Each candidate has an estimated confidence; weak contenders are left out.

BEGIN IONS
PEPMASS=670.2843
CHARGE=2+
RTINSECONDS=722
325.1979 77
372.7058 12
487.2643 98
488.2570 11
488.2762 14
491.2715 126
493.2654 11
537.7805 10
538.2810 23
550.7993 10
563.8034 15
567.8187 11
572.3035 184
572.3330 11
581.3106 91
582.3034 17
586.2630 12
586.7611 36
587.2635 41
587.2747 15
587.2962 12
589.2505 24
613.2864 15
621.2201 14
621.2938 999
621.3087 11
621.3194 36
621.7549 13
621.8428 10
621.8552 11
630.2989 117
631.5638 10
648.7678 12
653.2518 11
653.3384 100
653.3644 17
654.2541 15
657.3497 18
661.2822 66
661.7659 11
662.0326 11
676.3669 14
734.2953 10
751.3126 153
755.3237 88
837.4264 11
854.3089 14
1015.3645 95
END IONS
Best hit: unknown
Measured neutral mass: 1338.554 Da

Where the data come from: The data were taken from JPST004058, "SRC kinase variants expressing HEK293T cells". The analysed material came from Homo sapiens. Experimental condition: strain: HEK293T; material: cell lysate; extract: TiO2 phosphopeptide enrichment. Enzyme used for proteolysis: trypsin.